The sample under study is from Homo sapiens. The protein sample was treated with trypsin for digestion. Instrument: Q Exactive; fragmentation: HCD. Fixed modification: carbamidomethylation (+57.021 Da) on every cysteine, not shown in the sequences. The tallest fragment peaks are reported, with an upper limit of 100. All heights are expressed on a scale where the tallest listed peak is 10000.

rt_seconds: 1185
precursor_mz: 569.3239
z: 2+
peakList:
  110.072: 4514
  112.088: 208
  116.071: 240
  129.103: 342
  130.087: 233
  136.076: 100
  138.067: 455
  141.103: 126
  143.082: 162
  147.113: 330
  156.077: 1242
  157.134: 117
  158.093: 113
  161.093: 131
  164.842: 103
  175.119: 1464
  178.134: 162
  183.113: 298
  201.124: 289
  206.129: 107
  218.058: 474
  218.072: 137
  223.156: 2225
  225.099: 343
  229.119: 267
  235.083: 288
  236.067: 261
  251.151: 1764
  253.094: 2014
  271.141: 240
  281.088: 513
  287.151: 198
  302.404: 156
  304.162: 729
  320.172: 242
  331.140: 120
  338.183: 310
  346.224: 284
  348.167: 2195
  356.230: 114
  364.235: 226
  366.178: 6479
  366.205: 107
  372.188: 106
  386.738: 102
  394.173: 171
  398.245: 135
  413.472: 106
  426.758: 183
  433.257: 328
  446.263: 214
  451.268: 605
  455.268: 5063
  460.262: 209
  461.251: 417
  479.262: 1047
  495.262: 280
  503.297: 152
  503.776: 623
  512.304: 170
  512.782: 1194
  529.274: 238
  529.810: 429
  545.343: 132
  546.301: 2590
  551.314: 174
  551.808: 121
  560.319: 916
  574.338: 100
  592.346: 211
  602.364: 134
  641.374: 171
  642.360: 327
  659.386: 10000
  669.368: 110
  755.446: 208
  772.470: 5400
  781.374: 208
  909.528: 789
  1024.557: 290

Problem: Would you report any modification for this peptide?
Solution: Yes. On the peptide: a diglycine remnant of ubiquitin on K6.

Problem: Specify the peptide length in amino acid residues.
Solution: 8 amino acid residues.

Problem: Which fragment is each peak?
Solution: 175.119 y1, 304.162 y2, 546.301 y3, 659.386 y4, 772.470 y5, 386.738 y5²⁺, 909.528 y6, 455.268 y6²⁺, 1024.557 y7, 512.782 y7²⁺, 229.119 b2, 366.178 b3, 479.262 b4, 592.346 b5, 158.093 y1-NH3, 529.274 y3-NH3, 641.374 y4-H2O, 642.360 y4-NH3, 755.446 y5-NH3, 446.263 y6-H2O²⁺, 503.776 y7-H2O²⁺, 348.167 b3-H2O, 461.251 b4-H2O, 574.338 b5-H2O, 201.124 a2, 338.183 a3, 451.268 a4, 560.319 prec-H2O²⁺, 223.156 internal HI-CO, 225.099 internal DH-CO, 251.151 internal HI, 253.094 internal DH, 356.230 internal IK[GG], 364.235 internal HII, 372.188 internal K[GG]E, 110.072 immonium H, 112.088 immonium R-NH3

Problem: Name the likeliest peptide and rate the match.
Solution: LDHIIK[GG]ER
Chance of being right: 0.99

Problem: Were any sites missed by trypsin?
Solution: None present.

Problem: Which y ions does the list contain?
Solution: y1, y2, y3, y4, y5, y6 and y7.